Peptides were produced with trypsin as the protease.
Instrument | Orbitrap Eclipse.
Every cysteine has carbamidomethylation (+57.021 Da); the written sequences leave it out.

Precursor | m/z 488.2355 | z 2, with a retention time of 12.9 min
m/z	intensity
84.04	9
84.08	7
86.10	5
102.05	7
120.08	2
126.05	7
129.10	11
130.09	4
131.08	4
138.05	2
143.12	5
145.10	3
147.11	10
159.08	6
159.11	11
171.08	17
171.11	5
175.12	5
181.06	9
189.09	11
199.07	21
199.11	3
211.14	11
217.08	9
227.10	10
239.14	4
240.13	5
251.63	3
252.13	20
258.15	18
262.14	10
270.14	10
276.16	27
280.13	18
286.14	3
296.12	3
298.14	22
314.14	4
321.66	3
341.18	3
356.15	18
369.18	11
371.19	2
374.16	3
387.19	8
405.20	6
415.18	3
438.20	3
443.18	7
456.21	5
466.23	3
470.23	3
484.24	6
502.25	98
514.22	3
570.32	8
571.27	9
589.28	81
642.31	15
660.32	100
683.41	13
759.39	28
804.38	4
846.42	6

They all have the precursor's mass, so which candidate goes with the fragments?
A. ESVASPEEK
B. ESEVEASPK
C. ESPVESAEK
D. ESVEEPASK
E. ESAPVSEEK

Answer: A
For the b and y ions, the match counts are 12 for A, 4 for B, 6 for C, 5 for D and 8 for E.

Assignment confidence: firm, 99%
Labelled peaks:
- imm(E-H2O), 84.04
- imm(K-NH3), 84.08
- a1, 102.05
- y1-H2O, 129.10
- y1-NH3, 130.09
- int AS-CO, 131.08
- int VA-CO, 143.12
- y1, 147.11
- int AS, 159.08
- int VA, 171.11
- a2, 189.09
- b2-H2O, 199.07
- int PE-CO, 199.11
- b2, 217.08
- int PE, 227.10
- y4++, 251.63
- y2-H2O, 258.15
- y2, 276.16
- y5-H2O++, 286.14
- int SPE-H2O, 296.12
- b3-H2O, 298.14
- int SPE, 314.14
- y6-H2O++, 321.66
- int PEE, 356.15
- b4-H2O, 369.18
- y7-H2O++, 371.19
- b4, 387.19
- y3, 405.20
- int SPEE, 443.18
- b5-H2O, 456.21
- y4-H2O, 484.24
- y4, 502.25
- b6, 571.27
- y5, 589.28
- y6-H2O, 642.31
- y6, 660.32
- y7, 759.39
- y8, 846.42